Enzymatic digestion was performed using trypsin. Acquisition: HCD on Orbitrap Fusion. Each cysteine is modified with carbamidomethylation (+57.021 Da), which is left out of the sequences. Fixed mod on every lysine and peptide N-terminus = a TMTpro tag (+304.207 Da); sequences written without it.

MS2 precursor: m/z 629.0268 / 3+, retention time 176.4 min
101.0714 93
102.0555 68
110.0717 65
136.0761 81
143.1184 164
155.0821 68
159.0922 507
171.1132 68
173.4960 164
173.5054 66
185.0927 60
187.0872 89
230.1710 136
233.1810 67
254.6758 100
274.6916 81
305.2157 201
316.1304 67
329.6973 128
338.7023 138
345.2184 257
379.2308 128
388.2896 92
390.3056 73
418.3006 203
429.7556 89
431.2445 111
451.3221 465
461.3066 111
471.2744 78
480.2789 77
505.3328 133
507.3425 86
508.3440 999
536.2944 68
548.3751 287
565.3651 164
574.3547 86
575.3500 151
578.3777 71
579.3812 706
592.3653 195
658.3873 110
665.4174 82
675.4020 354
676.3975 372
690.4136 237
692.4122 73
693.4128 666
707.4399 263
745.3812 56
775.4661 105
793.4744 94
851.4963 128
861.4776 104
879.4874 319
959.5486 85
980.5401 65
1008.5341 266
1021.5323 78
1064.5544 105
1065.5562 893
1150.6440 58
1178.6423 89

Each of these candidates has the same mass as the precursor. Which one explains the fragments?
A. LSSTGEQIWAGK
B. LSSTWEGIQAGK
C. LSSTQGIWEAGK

Final answer: B, LSSTWEGIQAGK.

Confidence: 0.99
Marked peaks:
y1	451.3221
y2	508.3440
y2 2+	254.6758
y3	579.3812
y4	707.4399
b1	418.3006
b2	505.3328
b3	592.3653
b4	693.4128
b5	879.4874
b6	1008.5341
b7	1065.5562
b8	1178.6423
y4-NH3	690.4136
b3-H2O	574.3547
b4-H2O	675.4020
b5-H2O	861.4776
a1	390.3056
a4	665.4174
a5	851.4963
a6	980.5401
a8	1150.6440
internal-GI-CO	143.1184
internal-GI	171.1132
internal-WE	316.1304
imm. Q	101.0714
imm. E	102.0555
imm. W	159.0922
cleaved tag	305.2157